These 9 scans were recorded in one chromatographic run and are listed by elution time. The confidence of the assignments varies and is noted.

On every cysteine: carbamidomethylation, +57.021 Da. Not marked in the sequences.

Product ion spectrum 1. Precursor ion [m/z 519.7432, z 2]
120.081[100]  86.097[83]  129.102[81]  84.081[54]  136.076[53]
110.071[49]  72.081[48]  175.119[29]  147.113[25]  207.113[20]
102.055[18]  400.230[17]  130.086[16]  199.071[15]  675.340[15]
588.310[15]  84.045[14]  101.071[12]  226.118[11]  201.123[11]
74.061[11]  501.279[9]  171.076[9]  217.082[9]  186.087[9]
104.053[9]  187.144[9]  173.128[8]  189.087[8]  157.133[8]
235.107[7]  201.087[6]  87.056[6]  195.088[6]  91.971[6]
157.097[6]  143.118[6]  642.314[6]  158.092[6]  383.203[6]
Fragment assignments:
120.081  Imm-F
175.119  y(1)
102.055  a(1)
400.230  y(3)
199.071  b(2)-H2O
675.340  y(6)
588.310  y(5)
84.045  Imm-E-H2O
101.071  Imm-Q
74.061  Imm-T
501.279  y(4)
217.082  b(2)
189.087  a(2)
158.092  y(1)-NH3
383.203  y(3)-NH3
Leading candidate: ESFSSTPQR
ID confidence: very likely, 90%

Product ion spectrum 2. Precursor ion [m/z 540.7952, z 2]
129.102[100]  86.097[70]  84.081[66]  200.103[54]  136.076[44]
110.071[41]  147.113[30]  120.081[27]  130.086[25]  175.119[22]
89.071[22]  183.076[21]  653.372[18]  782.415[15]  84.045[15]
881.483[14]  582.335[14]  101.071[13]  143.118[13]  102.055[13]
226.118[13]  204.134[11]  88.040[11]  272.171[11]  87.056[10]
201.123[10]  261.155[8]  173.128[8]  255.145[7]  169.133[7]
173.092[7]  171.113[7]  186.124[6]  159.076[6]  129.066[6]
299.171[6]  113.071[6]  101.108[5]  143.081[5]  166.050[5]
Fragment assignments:
200.103  b(2)
175.119  y(1)
183.076  b(2)-NH3
653.372  y(7)
782.415  y(8)
84.045  Imm-E-H2O
881.483  y(9)
582.335  y(6)
101.071  Imm-Q
102.055  Imm-E
272.171  y(2)
255.145  y(2)-NH3
299.171  b(3)
Leading candidate: AQVEAGGPVPR
ID confidence: very likely, 95%

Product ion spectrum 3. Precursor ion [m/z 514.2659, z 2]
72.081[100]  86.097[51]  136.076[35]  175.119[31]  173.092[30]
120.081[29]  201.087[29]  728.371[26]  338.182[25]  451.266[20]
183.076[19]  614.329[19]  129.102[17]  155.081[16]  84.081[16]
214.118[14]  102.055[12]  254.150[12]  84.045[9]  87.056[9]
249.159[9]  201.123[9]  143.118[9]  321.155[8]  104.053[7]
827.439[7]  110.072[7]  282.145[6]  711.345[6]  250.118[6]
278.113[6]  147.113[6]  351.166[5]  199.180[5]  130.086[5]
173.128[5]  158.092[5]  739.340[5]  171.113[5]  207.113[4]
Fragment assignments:
72.081  Imm-V
86.097  Imm-L/I
136.076  Imm-Y
175.119  y(1)
173.092  a(2)
201.087  b(2)
728.371  y(5)
338.182  y(2)
451.266  y(3)
183.076  b(2)-H2O
614.329  y(4)
214.118  int VN
102.055  a(1)
84.045  Imm-E-H2O
87.056  Imm-N
143.118  int AV-CO
321.155  y(2)-NH3
827.439  y(6)
282.145  b(3)-H2O
711.345  y(5)-NH3
250.118  int NY-CO
278.113  int NY
158.092  y(1)-NH3
171.113  int AV
Leading candidate: EAVNYIYR
ID confidence: near certain, 99%

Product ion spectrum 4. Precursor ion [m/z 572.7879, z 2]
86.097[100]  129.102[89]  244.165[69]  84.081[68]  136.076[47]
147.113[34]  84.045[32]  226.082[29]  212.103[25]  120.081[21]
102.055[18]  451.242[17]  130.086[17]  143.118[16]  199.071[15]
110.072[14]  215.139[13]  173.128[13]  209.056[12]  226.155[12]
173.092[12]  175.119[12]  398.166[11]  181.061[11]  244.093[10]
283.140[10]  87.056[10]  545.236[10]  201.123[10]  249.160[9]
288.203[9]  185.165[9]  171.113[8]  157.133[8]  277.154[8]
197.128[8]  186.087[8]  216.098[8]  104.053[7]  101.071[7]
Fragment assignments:
86.097  Imm-L/I
129.102  y(1)-H2O
244.165  y(2)
84.081  Imm-K-NH3
147.113  y(1)
84.045  Imm-E-H2O
226.082  b(2)-H2O
120.081  Imm-F
102.055  a(1)
451.242  y(8)^2
130.086  y(1)-NH3
226.155  y(2)-H2O
398.166  int PNAD
244.093  b(2)
283.140  int PNA
87.056  Imm-N
545.236  int PNADF
216.098  a(2)
Leading candidate: ENPNADFIPK
ID confidence: toss-up, 60%

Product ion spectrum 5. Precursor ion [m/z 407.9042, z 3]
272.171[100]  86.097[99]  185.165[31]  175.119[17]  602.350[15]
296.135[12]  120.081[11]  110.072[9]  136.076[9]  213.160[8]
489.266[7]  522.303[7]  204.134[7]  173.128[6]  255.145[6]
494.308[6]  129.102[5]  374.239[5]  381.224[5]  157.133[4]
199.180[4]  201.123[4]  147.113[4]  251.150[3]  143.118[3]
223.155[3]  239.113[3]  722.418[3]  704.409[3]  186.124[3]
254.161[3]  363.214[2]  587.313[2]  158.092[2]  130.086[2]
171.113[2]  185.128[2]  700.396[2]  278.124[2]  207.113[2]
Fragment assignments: none
Leading candidate: unassigned

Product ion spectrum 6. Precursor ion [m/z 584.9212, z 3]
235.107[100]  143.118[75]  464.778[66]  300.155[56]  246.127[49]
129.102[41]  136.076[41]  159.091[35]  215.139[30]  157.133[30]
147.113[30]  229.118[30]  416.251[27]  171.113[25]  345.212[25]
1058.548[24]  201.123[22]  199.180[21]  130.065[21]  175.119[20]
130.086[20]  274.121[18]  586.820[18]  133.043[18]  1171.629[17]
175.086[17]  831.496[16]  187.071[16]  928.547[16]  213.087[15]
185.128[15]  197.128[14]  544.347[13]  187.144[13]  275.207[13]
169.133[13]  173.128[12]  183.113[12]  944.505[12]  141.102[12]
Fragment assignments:
235.107  a(2)
129.102  y(1)-H2O
159.091  Imm-W
147.113  y(1)
130.086  y(1)-NH3
133.043  Imm-C(cam)
275.207  y(2)
Leading candidate: DFCIWM[Oxidation]FSMEDKK
ID confidence: long shot, 25%
Could also be: DFCIWMFSM[Oxidation]EDKK (long shot, 20%)
The fragments leave the site open.
Apparently also in the isolation window: GIIDAILNGDIDKAPTK, 3+, precursor 585.33. Ions: b(2) 171.113, y(3) 345.212, y(4) 416.251, y(5) 544.347, y(9) 944.505, y(10) 1058.548, y(11) 1171.629

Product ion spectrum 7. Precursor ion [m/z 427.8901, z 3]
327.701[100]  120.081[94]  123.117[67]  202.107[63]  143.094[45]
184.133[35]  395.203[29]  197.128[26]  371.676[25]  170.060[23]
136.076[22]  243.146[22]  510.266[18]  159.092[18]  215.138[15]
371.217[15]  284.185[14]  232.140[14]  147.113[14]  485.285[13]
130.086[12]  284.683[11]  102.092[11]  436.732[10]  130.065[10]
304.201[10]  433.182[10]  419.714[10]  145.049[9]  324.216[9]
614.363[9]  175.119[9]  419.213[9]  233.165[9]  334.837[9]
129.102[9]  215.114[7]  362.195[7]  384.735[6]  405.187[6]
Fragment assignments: none
Leading candidate: unknown

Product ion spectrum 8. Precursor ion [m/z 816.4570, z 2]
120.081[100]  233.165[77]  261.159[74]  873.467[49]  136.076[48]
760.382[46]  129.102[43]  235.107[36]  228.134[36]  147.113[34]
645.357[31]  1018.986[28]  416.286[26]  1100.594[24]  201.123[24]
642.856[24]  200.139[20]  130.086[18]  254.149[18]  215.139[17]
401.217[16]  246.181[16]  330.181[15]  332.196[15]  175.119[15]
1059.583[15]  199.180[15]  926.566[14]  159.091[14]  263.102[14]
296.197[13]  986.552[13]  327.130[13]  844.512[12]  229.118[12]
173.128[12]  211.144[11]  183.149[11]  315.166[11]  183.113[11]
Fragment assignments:
120.081  Imm-F
233.165  a(2)
261.159  b(2)
129.102  y(1)-H2O
228.134  int LN
147.113  y(1)
645.357  y(6)
416.286  y(4)
201.123  int SL
200.139  int LN-CO
130.086  y(1)-NH3
401.217  b(4)-H2O
246.181  y(2)
332.196  b(3)
173.128  int SL-CO
315.166  int SLN
183.113  int SL-H2O
Leading candidate: FLASLNILNNDGIVK as its M+1 isotope
ID confidence: likely, 80%

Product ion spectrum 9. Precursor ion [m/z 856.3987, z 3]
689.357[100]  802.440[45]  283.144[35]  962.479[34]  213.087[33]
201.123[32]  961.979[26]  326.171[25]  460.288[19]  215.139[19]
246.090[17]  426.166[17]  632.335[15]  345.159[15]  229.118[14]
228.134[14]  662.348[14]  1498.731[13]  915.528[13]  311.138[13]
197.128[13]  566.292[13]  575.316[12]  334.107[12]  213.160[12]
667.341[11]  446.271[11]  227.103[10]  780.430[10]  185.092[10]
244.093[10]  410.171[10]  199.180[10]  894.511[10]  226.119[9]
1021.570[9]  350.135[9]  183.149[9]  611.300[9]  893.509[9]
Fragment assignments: none
Leading candidate: no peptide assigned

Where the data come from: The proteins had been digested by trypsin. Spectra from Q Exactive, fragmentation method HCD.